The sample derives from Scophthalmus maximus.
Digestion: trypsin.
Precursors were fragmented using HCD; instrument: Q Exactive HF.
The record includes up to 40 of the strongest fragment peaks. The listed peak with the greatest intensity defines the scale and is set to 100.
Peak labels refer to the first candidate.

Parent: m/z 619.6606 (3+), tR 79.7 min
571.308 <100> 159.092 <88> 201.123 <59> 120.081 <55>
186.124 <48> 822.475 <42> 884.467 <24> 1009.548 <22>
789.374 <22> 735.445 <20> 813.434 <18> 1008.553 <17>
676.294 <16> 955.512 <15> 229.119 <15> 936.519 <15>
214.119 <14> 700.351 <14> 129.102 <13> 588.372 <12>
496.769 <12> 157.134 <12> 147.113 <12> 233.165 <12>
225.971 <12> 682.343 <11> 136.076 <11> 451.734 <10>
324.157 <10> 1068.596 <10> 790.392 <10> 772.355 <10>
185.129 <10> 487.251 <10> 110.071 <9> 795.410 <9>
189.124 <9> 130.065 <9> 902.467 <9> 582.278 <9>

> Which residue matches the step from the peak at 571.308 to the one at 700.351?
The separation is 129.043, consistent with glutamate (E) at residue mass 129.043.

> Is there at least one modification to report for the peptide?
No modification to report.

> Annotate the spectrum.
- F immonium, 120.081
- y1-H2O, 129.102
- y1, 147.113
- internal AI-CO, 157.134
- internal AI, 185.129
- a2, 186.124
- b2, 214.119
- y4-NH3 2+, 229.119
- internal EPP, 324.157
- y5, 571.308
- b6, 676.294
- y6-H2O, 682.343
- y6, 700.351
- b7-NH3, 772.355
- b7, 789.374
- y7, 813.434
- y8, 884.467
- b8, 902.467
- y9, 955.512
- y10, 1068.596

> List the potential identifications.
1. NVFDEAILAALEPPETK (prob. 0.99)
Probable co-eluting peptide: DLWSFVQTLK/2 at m/z 618.83, with y5 588.372, y6 735.445, y7 822.475, y8 1008.553